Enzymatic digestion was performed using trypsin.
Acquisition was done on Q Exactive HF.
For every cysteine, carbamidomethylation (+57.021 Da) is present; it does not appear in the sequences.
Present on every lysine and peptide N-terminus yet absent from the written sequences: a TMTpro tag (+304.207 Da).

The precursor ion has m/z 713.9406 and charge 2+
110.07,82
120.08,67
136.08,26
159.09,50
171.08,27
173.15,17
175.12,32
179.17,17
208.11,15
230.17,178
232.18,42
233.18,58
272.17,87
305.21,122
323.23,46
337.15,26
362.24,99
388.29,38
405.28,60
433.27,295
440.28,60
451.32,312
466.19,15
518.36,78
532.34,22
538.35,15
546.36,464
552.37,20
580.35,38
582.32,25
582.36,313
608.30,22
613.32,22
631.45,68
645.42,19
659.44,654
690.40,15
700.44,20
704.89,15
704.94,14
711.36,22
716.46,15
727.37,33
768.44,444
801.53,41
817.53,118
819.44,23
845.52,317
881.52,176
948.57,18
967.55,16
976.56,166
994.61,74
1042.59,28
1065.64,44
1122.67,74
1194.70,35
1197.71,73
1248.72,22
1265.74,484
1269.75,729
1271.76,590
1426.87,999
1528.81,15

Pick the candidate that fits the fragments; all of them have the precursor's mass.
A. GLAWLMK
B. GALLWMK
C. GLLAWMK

GALLWMK, candidate B. Compare the matched b and y ions: 8 for A, 12 for B and 8 for C.

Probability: 99%
Fragment assignments: 159.09 -> imm. W, 305.21 -> intact tag, 362.24 -> b1, 405.28 -> a2, 433.27 -> b2, 451.32 -> y1, 518.36 -> a3, 546.36 -> b3, 582.36 -> y2, 631.45 -> a4, 659.44 -> b4, 704.94 -> prec-H2O^2, 768.44 -> y3, 817.53 -> a5, 845.52 -> b5, 881.52 -> y4, 948.57 -> a6, 976.56 -> b6, 994.61 -> y5, 1065.64 -> y6, 1426.87 -> prec